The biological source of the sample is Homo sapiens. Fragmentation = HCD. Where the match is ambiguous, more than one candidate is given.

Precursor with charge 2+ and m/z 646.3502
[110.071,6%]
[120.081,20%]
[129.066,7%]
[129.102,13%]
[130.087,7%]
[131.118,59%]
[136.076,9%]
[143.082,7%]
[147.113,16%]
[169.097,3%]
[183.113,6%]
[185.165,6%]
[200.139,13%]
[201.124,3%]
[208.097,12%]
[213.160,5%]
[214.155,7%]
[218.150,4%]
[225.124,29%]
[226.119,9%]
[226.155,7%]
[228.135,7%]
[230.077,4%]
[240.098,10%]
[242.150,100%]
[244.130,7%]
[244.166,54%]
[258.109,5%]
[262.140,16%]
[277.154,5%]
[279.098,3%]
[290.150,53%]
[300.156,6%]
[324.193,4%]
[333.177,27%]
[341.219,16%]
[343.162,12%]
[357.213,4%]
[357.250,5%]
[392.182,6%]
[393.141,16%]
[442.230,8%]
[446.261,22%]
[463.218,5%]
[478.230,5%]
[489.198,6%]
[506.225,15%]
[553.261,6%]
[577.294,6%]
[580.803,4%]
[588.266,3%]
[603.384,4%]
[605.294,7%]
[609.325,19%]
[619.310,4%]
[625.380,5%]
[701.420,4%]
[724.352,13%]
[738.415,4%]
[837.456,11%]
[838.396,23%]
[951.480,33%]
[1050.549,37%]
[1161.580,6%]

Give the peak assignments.
* 147.113 = y(1)
* 262.140 = y(2)
* 333.177 = y(3)
* 446.261 = y(4)
* 609.325 = y(5)
* 724.352 = y(6)
* 838.396 = y(7)
* 951.480 = y(8)
* 1050.549 = y(9)
* 242.150 = b(2)
* 341.219 = b(3)
* 129.102 = y(1)-18
* 130.087 = y(1)-17
* 244.130 = y(2)-18
* 1161.580 = y(10)-17
* 580.803 = y(10)-18^2+
* 225.124 = b(2)-17
* 324.193 = b(3)-17
* 214.155 = a(2)
* 185.165 = int VL-28
* 200.139 = int QV-28
* 213.160 = int VL
* 228.135 = int QV
* 230.077 = int ND
* 277.154 = int YL
* 279.098 = int DY
* 300.156 = int LAD
* 343.162 = int LND
* 392.182 = int DYL
* 393.141 = int NDY
* 442.230 = int VLND
* 463.218 = int DYLA
* 506.225 = int LNDY
* 136.076 = imm. Y

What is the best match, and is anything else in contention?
{"LQVLNDYLADK": "99%"}